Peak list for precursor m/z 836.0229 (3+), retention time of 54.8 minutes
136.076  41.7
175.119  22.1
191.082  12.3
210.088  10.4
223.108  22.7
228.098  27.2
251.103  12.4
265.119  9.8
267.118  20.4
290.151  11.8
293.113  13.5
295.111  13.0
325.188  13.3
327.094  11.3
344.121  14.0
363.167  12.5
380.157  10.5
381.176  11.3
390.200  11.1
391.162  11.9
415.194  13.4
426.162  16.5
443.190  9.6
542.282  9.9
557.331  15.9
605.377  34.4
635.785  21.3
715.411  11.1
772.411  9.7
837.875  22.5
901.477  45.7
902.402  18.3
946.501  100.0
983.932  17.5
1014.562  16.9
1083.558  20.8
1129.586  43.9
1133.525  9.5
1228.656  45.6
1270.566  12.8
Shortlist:
#1 ASSYMYEMDDTEHPEDGIFIR (prob. 90%)
Mods: none | Chemical formula: C108H156N26O39S2 | Theoretical neutral mass: 2505.0464 Da | Bonds covered: 7 of 20
Annotated peaks:
946.501,y8
136.076,immonium Y
605.377,y5
228.098,b3-H2O
223.108,int SY-CO
837.875,y14(2+)
175.119,y1
1083.558,y9
267.118,int YM-CO
902.402,y15(2+)
983.932,y16(2+)
293.113,int YE
295.111,int YM
251.103,int SY
391.162,b4-H2O
542.282,y9(2+)
265.119,int YE-CO

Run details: The sample was taken from Homo sapiens. Fragmentation type: HCD.